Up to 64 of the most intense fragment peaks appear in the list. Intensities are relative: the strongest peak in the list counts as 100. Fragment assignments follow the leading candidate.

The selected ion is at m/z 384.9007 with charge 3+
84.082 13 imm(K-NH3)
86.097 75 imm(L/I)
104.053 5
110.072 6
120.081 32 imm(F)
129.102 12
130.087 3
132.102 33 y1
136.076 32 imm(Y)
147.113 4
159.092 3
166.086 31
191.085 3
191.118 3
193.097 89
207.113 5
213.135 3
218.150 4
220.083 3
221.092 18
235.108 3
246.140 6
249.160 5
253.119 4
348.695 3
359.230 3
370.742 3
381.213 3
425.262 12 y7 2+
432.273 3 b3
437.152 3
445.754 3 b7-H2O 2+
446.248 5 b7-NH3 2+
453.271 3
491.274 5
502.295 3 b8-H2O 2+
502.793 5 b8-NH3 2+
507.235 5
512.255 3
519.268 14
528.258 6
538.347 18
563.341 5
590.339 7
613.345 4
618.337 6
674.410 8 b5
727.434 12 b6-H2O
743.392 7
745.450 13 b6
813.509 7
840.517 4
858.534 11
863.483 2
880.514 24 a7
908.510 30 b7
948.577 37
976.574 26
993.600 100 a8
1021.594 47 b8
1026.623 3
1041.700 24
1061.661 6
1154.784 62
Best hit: RFKNKAYLL, confident, 99%
Theoretical neutral mass: 1151.6815 Da
Precursor error: -1.1 ppm
Intensity explained: 48%
Backbone bonds with an ion: 6 of 8
Source protein: Endoribonuclease Dicer (DICER1, Q9UPY3)
Position in protein: 1676-1684

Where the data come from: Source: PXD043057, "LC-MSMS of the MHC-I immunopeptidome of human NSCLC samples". Sample: Homo sapiens. Sample conditions: material: lung tumor tissue; clinical group: non-small cell lung carcinoma; extract: MHC class I immunoprecipitation (W6/32), eluted peptides. The workflow contained no protease digestion step. Spectra from orbitrap.